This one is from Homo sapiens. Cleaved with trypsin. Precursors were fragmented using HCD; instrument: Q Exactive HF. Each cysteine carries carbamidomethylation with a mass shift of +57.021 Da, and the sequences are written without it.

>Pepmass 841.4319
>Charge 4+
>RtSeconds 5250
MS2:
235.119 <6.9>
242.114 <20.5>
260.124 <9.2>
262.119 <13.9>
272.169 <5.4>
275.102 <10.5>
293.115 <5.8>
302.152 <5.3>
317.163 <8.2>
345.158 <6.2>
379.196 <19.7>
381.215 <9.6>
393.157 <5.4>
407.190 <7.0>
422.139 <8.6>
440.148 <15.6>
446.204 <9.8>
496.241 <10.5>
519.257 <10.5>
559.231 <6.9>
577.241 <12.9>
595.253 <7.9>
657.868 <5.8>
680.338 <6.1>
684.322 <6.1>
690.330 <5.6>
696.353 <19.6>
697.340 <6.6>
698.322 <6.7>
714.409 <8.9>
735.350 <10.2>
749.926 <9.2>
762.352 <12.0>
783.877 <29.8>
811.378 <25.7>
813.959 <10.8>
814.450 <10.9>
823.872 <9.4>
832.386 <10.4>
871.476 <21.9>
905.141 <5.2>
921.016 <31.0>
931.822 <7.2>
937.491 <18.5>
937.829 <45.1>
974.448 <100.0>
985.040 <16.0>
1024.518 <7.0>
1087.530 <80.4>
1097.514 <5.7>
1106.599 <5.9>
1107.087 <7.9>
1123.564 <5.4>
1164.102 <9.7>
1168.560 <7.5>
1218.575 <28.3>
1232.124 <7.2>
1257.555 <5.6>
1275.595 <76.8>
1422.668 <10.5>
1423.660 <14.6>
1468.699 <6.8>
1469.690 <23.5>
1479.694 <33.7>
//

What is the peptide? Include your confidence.
[Acetyl]-SYM[Oxidation]LPHLHNGWQVDQAILSEEDRVVVIR [0.99]

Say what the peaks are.
657.868 -> y11(2+), 714.409 -> y12(2+) +I, 749.926 -> y13(2+) +A, 813.959 -> y14(2+) +Q, 871.476 -> y15(2+) +D, 921.016 -> y16(2+) +V, 985.040 -> y17(2+) +Q, 1106.599 -> y19(2+) +GW, 1232.124 -> y21(2+) +HN, 905.141 -> y23(3+) +HL, 937.491 -> y24(3+) +P, 293.115 -> b2 +[Acetyl]-SY, 440.148 -> b3 +M[Oxidation], 519.257 -> b8(2+), 811.378 -> b13(2+), 275.102 -> b2-H2O, 422.139 -> b3-H2O, 1087.530 -> b9-CH4SO, 1479.694 -> b25-H2O(2+), 937.829 -> y24(3+) iso1

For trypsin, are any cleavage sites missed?
Yes: after R23 (1 in all).

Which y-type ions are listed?
y11, y12, y13, y14, y15, y16, y17, y19, y21, y23 and y24.

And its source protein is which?
Thioredoxin-like protein 4A (TXNL4A, P83876), residues 2 to 29.

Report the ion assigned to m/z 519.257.
m/z 519.257 is b8(2+): the first 8 residues (SYMLPHLH), charge 2+.